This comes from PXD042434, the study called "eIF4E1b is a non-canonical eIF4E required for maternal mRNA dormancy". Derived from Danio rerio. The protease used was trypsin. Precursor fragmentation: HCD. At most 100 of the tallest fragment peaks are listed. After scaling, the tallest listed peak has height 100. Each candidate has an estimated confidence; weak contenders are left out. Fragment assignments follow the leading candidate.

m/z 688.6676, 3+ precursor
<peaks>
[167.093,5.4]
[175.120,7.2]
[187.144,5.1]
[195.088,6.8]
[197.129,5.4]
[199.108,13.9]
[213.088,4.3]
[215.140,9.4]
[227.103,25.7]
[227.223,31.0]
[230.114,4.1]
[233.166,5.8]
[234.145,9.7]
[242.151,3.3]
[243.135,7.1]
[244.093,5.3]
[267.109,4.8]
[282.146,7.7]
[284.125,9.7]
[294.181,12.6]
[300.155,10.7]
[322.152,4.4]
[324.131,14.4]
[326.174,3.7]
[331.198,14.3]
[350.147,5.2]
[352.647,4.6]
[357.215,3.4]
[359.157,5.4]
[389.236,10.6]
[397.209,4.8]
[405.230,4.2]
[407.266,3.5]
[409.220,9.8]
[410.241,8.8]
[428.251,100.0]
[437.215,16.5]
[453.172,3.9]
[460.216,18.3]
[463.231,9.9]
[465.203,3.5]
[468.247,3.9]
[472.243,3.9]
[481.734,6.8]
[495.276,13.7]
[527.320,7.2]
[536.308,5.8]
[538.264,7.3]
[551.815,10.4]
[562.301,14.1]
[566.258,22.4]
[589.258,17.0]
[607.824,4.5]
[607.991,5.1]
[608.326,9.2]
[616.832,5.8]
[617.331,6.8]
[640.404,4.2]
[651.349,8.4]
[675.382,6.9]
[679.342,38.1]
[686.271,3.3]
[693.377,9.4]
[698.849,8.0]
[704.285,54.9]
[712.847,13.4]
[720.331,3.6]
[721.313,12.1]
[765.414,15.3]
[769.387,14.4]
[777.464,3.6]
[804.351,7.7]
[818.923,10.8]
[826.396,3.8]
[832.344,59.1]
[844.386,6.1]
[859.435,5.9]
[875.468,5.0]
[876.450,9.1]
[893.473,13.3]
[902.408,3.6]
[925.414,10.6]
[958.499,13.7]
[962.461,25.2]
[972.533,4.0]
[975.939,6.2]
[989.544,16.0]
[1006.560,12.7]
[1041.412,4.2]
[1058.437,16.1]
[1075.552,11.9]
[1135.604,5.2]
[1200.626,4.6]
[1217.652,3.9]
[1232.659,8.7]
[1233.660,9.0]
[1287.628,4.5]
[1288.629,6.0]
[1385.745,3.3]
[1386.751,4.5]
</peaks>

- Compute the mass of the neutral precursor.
  Mass (neutral) 2062.981 Da, computed as (m/z − 1.00728) × 3.

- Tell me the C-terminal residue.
  Lysine, i.e. K.

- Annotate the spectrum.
  294.181 [y2], 407.266 [y3], 536.308 [y4], 765.414 [y6], 893.473 [y7], 1006.560 [y8], 1135.604 [y9], 1232.659 [y10], 616.832 [y10++], 460.216 [b4], 589.258 [b5], 704.285 [b6], 352.647 [b6++], 832.344 [b7], 465.203 [b8++], 1058.437 [b9], 875.468 [y7-H2O], 876.450 [y7-NH3], 607.824 [y10-H2O++], 686.271 [b6-H2O], 1041.412 [b9-NH3], 804.351 [a7], 359.157 [int TQE], 468.247 [int QPEL], 472.243 [int ELQT], 617.331 [y10++ isotope], 1233.660 [y10 isotope]

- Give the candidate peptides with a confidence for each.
  RSTDEDQPELQTQELFK
P(correct): 0.99

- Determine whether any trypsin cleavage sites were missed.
  The chain stayed uncut after R1, which makes 1.